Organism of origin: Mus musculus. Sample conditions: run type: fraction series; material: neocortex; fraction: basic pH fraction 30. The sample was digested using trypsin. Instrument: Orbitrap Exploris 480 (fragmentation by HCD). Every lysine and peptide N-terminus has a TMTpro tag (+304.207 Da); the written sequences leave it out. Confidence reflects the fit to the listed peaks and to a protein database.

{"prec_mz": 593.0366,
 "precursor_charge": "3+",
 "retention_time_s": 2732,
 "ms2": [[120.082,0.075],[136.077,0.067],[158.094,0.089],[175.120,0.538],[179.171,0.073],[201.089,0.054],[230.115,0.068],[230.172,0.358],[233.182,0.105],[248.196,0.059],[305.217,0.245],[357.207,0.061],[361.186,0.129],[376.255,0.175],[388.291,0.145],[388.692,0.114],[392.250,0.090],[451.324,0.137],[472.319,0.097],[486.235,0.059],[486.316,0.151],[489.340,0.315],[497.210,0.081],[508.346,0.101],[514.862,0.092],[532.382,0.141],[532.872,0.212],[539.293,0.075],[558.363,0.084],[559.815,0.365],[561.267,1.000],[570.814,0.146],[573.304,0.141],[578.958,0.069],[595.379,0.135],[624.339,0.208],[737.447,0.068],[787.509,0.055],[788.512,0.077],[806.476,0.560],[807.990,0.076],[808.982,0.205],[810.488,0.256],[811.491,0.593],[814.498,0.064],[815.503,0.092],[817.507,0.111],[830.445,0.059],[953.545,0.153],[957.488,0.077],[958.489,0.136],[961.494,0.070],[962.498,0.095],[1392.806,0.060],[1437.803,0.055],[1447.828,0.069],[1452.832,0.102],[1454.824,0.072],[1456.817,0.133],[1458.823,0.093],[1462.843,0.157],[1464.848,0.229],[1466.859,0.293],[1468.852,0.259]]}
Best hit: SKFPNSGK
Confidence in the match: 0.90
Modifications: only the fixed ones; Error: +9.2 ppm; Matched intensity: 16%; Backbone bonds with an ion: 6 of 7; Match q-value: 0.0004; Taxon: Mus musculus; Measured neutral mass: 1776.088 Da
Interpreted peaks:
* 451.324 = y1
* 508.346 = y2
* 595.379 = y3
* 806.476 = y5
* 953.545 = y6
* 392.250 = b1
* 486.316 = b3 2+
* 120.082 = imm(F)
* 305.217 = tag ion